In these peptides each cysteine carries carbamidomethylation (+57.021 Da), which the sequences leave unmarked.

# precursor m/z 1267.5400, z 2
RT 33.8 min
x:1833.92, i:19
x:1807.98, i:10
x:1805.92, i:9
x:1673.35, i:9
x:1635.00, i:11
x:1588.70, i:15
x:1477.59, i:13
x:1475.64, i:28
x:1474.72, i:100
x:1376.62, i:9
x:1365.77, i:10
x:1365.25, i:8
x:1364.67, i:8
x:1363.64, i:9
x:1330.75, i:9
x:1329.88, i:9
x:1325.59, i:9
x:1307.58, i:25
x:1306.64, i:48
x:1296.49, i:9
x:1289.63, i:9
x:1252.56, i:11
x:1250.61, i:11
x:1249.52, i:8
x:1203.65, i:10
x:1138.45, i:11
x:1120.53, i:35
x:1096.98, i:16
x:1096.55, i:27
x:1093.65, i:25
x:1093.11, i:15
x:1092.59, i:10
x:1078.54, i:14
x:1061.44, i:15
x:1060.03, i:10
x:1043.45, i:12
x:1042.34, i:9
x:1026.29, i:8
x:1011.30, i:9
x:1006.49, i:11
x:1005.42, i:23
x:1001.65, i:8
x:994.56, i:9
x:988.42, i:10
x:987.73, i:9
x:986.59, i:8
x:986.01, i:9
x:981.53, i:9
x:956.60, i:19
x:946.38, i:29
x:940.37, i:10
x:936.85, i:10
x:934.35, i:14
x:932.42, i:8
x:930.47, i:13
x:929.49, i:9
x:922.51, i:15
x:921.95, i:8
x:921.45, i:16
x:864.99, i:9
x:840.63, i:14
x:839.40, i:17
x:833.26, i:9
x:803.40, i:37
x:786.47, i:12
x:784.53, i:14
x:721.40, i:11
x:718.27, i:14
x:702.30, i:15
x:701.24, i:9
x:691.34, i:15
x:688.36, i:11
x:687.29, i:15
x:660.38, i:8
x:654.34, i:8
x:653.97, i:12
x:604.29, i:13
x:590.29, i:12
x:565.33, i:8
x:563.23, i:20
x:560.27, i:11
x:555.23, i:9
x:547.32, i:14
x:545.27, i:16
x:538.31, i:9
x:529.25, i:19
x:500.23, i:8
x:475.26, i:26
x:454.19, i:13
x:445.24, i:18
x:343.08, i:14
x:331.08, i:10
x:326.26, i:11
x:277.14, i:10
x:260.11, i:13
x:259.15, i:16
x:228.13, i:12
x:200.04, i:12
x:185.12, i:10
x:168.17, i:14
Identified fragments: y4 = 445.24; y5 = 560.27; y6 = 688.36; y7 = 803.40; y8 = 934.35; y9 = 1005.42; y10 = 1120.53; y11 = 1249.52; y12 = 1306.64; y12 2+ = 653.97; y14 = 1474.72; y15 = 1588.70; y20 2+ = 1096.55; b2 = 228.13; b3 = 343.08; b5 = 555.23; b6 = 702.30; b8 = 946.38; y9-NH3 = 988.42; b5-NH3 = 538.31; b9-H2O = 1042.34; b9-NH3 = 1043.45; y9 isotope = 1006.49; y12 isotope = 1307.58; y14 isotope = 1475.64
Putative IDs:
#1 INDPDFDENPAGEDAMDQDNALK (0.99)
PTMs: none; Monoisotopic mass: 2533.0551 Da; Mass error: +4.1 ppm; Cleavages seen: 15 of 22; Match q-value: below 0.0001; Protein match: Uncharacterized protein (Nmar_1547, A9A4Y9); Measured neutral mass: 2533.065 Da

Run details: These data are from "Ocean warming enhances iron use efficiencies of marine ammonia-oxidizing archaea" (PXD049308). In terms of species, the sample is from Nitrosopumilus maritimus SCM1. Experimental condition: strain: SCM1; material: whole cells; medium: trace metal clean medium with 1 mM ammonia. The enzyme used for digestion was trypsin. The measurements were made on Orbitrap Fusion. Low-resolution MS/MS; allow 0.5 m/z on fragment masses.